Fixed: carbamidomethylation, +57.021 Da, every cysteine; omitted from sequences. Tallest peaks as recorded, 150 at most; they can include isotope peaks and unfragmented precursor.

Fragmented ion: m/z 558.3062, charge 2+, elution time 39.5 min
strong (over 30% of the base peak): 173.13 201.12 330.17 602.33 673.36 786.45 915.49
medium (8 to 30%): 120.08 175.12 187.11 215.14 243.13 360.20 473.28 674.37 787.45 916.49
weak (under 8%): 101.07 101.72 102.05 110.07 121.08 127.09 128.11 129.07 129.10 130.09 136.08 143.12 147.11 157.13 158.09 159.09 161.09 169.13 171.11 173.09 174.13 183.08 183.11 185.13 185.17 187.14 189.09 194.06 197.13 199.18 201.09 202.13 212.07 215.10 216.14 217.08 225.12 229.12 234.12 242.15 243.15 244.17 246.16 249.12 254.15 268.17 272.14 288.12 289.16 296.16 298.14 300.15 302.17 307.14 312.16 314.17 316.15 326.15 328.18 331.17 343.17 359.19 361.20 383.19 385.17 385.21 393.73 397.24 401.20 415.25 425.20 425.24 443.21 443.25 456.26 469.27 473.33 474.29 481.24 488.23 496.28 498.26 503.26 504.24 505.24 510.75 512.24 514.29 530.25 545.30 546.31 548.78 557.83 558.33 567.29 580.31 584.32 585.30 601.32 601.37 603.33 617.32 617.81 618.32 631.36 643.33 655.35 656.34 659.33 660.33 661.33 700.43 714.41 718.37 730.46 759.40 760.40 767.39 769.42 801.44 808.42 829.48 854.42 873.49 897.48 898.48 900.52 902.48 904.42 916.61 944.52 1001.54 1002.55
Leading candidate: SLEIAELANR (very strong, 99%)
Elemental formula: C47H82N14O17; Monoisotopic mass: 1114.5982 Da; Precursor error: -0.3 ppm; Intensity explained: 78%; Neutral mass: 1114.598 Da
Fragment assignments: 102.05 (imm E), 157.13 (internal-IA-28), 158.09 (y1-17), 173.09 (internal-AE-28), 173.13 (a2), 174.13 (a2 M+1), 175.12 (y1), 183.08 (internal-AE-18), 183.11 (b2-18), 185.13 (internal-IA), 201.09 (internal-AE), 201.12 (b2), 202.13 (b2 M+1), 215.14 (internal-LE-28), 216.14 (internal-LE-28 M+1), 225.12 (internal-LE-18), 243.13 (internal-LE), 272.14 (y2-17), 289.16 (y2), 296.16 (internal-EIA-18), 302.17 (a3), 312.16 (b3-18), 314.17 (internal-EIA), 328.18 (y6-18^2), 330.17 (b3), 331.17 (b3 M+1), 343.17 (y3-17), 360.20 (y3), 361.20 (y3 M+1), 385.21 (internal-AELA), 393.73 (y7^2), 415.25 (a4), 425.24 (b4-18), 443.21 (internal-EIAE), 443.25 (b4), 456.26 (y4-17), 473.28 (y4), 474.29 (y4 M+1), 496.28 (b5-18), 514.29 (b5), 584.32 (y5-18), 585.30 (y5-17), 602.33 (y5), 603.33 (y5 M+1), 643.33 (b6), 655.35 (y6-18), 656.34 (y6-17), 673.36 (y6), 674.37 (y6 M+1), 769.42 (y7-17), 786.45 (y7), 787.45 (y7 M+1), 897.48 (y8-18), 898.48 (y8-18 M+1), 915.49 (y8), 916.49 (y8 M+1)

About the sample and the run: Proteins were subjected to digestion with trypsin. Mass spectrometer Orbitrap Exploris 480, fragmentation HCD.